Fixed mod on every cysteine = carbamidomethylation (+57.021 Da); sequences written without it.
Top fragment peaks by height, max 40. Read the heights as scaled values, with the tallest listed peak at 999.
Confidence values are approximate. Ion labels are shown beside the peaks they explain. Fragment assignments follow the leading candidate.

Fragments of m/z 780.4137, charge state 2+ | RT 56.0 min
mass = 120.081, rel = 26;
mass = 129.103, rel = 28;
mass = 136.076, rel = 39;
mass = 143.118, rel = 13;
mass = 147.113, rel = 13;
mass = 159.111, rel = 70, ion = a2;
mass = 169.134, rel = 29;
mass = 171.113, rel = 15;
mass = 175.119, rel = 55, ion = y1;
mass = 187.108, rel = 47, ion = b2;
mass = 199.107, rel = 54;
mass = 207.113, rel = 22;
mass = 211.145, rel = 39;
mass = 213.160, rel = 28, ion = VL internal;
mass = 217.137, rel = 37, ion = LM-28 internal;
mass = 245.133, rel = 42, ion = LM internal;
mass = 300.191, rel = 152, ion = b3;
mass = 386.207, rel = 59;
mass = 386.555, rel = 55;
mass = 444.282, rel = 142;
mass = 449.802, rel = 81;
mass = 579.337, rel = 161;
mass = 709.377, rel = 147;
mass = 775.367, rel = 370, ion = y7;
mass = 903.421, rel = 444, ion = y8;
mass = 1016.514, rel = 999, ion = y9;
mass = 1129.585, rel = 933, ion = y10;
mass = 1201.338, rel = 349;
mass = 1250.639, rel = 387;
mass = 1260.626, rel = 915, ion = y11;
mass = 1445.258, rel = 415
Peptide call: SVLMLLQNANTAER
Assignment confidence: 0.99
Could also be: none found
Elemental formula: C65H114N20O22S | Mass error: -0.6 ppm | Explained intensity: 66% | Bonds covered: 7 of 13 | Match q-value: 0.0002 | Protein match: Dolichyl-diphosphooligosaccharide--protein glycosyltransferase 48 kDa subunit (CHLRE_14g614100v5, A0A2K3CXI7) | Precursor neutral mass: 1558.813 Da | Residues the ladder does not order: S1-V2, N8-E13

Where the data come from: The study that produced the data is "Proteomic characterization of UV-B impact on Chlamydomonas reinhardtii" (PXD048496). Taxonomy: Chlamydomonas reinhardtii. Conditions of this sample: material: cells, membrane-enriched pellet; treatment: UV-B; time: 16 h; medium: High Salt Medium. Proteolysis was carried out with trypsin. Note that the instrument was Q Exactive HF.